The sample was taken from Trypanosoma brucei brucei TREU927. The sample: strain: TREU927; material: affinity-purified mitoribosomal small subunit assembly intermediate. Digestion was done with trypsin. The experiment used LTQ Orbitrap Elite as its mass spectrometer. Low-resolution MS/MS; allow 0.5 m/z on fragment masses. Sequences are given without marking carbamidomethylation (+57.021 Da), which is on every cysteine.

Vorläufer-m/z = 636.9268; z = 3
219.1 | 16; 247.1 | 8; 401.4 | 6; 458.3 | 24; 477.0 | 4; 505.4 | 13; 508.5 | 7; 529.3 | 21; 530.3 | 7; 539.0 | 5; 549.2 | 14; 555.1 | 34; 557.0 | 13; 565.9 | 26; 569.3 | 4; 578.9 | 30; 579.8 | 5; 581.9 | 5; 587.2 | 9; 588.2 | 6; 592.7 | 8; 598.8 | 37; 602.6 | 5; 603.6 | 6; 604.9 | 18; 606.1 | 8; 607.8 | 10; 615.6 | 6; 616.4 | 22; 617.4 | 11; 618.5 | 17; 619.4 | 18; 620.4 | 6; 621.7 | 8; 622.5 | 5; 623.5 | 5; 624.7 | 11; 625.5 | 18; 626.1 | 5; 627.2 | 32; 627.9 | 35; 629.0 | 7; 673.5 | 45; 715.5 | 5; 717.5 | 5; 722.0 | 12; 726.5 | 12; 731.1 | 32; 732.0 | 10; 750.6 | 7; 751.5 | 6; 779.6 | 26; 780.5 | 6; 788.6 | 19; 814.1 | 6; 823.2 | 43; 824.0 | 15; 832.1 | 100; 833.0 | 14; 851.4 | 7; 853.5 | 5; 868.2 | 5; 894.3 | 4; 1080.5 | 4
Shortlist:
#1 DMSDN(deam)HKGEDYSAGPER	very likely, 95%
Modified residues: deamidation on N5
Chemical formula: C76H113N23O33S
Calculated monoisotopic mass: 1907.7592 Da
Explained intensity: 53%
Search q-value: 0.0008
Protein: 50S ribosomal protein L17, putative (Tb08.11J15.1100, Q57YI7)
Residues whose order the peaks leave open: G8-E9, P15-R17
Assignments: [(401.4, "y3"), (458.3, "y4"), (529.3, "y5"), (616.4, "y6"), (894.3, "y8"), (1080.5, "y10"), (604.9, "y11^2"), (673.5, "y12^2"), (731.1, "y13^2"), (788.6, "y14^2"), (832.1, "y15^2"), (555.1, "y15^3"), (598.8, "y16^3"), (247.1, "b2"), (508.5, "b9^2"), (565.9, "b10^2"), (726.5, "b13^2"), (722.0, "y13-H2O^2"), (557.0, "b10-H2O^2"), (219.1, "a2"), (779.6, "y7 or y14-H2O^2"), (530.3, "y5 13C"), (617.4, "y6 13C")]